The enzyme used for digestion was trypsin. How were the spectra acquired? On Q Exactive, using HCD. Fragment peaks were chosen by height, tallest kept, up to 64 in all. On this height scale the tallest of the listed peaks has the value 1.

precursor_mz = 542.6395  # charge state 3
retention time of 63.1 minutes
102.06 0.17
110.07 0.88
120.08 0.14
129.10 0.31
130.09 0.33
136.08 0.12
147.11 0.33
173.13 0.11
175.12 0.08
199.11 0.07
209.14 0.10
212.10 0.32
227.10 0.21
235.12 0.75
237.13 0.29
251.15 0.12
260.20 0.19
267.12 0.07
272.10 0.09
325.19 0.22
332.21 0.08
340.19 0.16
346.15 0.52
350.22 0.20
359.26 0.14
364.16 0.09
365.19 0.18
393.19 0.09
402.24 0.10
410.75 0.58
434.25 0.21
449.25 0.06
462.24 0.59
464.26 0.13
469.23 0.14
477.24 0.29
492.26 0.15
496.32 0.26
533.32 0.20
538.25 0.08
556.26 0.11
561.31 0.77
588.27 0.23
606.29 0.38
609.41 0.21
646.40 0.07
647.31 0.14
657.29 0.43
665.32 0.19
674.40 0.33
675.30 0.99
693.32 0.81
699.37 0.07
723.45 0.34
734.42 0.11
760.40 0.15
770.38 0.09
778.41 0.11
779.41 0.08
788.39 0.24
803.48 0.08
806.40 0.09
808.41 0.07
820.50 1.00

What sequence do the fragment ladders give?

Precursor neutral mass is 1624.897 Da (m/z 542.6395, charge state 3+).

y series, C-terminal residue first, counted from water plus a proton (19.018):
y1 147.11: +128.09 = K
y2 260.20: +113.09 = L/I
y3 359.26: +99.06 = V
y4 496.32: +137.06 = H
y5 609.41: +113.09 = L/I
y6 723.45: +114.04 = N
y7 820.50: +97.05 = P
Beyond the last y ion, up to the whole peptide (MH+): 805.40 = a gap, left open

Take a proton (1.007) as the start and read the b series from the N-terminus:
b2 235.12: +234.11 = a gap that may be A + Y, or F + S, or H + P (this step gives no order)
b3 364.16: +129.04 = E
b4 477.24: +113.08 = L/I
b5 606.29: +129.05 = E
b6 693.32: +87.03 = S
b7 806.40: +113.08 = L/I

Combined: [gap 234.11]ELESLPNLHVLK. These steps give only the mass of each gap. Read L as L or I.

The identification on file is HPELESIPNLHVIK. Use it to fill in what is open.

HP weighs 234.112, for the gap of 234.11.
Total: 1624.894 Da calculated, 1624.897 Da from the precursor.

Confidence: near certain, 99%
Annotation: [(102.06, "imm(E)"), (110.07, "imm(H)"), (129.10, "y1-H2O"), (130.09, "y1-NH3"), (147.11, "y1"), (199.11, "internal PE-CO"), (209.14, "internal HV-CO"), (212.10, "internal PN"), (227.10, "internal PE"), (235.12, "b2"), (237.13, "internal HV"), (251.15, "internal LH"), (260.20, "y2"), (325.19, "internal IPN"), (340.19, "internal PEL"), (346.15, "b3-H2O"), (350.22, "internal LHV"), (359.26, "y3"), (364.16, "b3"), (365.19, "internal NLH"), (402.24, "y7-NH3++"), (410.75, "y7++"), (449.25, "a4"), (462.24, "internal PNLH"), (464.26, "internal NLHV"), (469.23, "internal PELE"), (477.24, "b4"), (496.32, "y4"), (556.26, "internal PELES"), (561.31, "internal PNLHV"), (588.27, "b5-H2O"), (606.29, "b5"), (609.41, "y5"), (665.32, "a6"), (674.40, "internal PNLHVI"), (675.30, "b6-H2O"), (693.32, "b6"), (723.45, "y6"), (788.39, "b7-H2O"), (803.48, "y7-NH3"), (806.40, "b7"), (820.50, "y7")]